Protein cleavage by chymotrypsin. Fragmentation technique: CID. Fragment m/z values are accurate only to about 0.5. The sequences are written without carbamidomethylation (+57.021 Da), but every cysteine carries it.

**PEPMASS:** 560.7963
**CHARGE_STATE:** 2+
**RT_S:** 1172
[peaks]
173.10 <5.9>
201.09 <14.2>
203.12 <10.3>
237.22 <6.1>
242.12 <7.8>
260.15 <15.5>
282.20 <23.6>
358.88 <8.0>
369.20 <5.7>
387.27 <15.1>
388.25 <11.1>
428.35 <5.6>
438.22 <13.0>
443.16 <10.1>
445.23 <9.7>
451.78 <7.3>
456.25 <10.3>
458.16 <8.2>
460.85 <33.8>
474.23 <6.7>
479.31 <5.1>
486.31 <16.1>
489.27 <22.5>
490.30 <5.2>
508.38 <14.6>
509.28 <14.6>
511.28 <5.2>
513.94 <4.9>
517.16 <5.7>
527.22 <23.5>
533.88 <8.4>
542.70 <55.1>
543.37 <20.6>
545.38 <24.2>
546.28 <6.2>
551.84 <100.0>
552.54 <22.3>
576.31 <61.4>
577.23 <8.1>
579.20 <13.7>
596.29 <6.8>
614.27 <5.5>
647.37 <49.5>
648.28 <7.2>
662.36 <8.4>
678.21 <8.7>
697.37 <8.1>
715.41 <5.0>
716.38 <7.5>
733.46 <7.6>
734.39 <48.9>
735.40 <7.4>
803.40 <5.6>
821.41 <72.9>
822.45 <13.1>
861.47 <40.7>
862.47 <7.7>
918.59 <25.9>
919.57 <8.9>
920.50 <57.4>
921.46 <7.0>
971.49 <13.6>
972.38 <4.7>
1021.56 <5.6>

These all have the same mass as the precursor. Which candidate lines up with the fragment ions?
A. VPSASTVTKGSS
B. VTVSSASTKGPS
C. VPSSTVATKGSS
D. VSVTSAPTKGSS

It is B, VTVSSASTKGPS.

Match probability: 0.99
Marked peaks:
173.10: a2
201.09: b2
203.12: y2
242.12: y3-H2O
260.15: y3
282.20: b3-H2O
369.20: b4-H2O
387.27: b4
388.25: y4
456.25: b5-H2O
460.85: y10 2+
474.23: b5
489.27: y5
490.30: y5 isotope
508.38: b11 2+
511.28: y11 2+
527.22: b6-H2O
545.38: b6
546.28: b6 isotope
551.84: parent-H2O 2+
576.31: y6
577.23: y6 isotope
614.27: b7-H2O
647.37: y7
648.28: y7 isotope
715.41: b8-H2O
716.38: y8-H2O
733.46: b8
734.39: y8
735.40: y8 isotope
803.40: y9-H2O
821.41: y9
822.45: y9 isotope
861.47: b9
862.47: b9 isotope
918.59: b10
919.57: b10 isotope
920.50: y10
921.46: y10 isotope
1021.56: y11